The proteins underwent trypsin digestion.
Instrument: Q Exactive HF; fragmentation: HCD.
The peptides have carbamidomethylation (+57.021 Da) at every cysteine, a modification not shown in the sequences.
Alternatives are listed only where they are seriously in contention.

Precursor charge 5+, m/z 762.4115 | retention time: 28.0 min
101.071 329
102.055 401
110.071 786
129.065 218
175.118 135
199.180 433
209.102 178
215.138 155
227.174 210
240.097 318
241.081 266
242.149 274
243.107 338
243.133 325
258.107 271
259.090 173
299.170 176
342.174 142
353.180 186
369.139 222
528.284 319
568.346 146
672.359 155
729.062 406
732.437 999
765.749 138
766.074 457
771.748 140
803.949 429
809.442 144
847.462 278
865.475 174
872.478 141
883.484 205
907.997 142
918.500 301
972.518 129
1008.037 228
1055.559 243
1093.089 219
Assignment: LINQVESVLEEQLQGLAEAHPELLVHADPLFVTR
Estimated probability: 90%
Elemental formula: C171H275N45O53
Calculated monoisotopic mass: 3807.0207 Da
Share of listed intensity explained: 89%
Bonds covered: 16 of 33
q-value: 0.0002
Neutral mass: 3807.021 Da
Stretches of unproven order: N3-V5, E6-V8, L9-Q12, G15-L16, P21-V25, P29-T33
What each peak is: 175.118 is y1, 732.437 is y6, 847.462 is y7, 918.500 is y8, 1055.559 is y9, 528.284 is y9++, 803.949 is y14++, 872.478 is y15++, 907.997 is y16++, 972.518 is y17++, 1008.037 is y18++, 672.359 is y18+++, 1093.089 is y20++, 729.062 is y20+++, 771.748 is y21+++, 809.442 is y22+++, 227.174 is b2, 568.346 is b5, 883.484 is b8, 865.475 is b8-H2O, 199.180 is a2, 209.102 is internal AH, 215.138 is internal LE-CO, 240.097 is internal EQ-H2O, 241.081 is internal EE-H2O, 242.149 is internal QL, 243.107 is internal NQ, 243.133 is internal LE, 258.107 is internal EQ, 259.090 is internal EE, 299.170 is internal LQG, 342.174 is internal NQV, 101.071 is Q immonium, 102.055 is E immonium, 110.071 is H immonium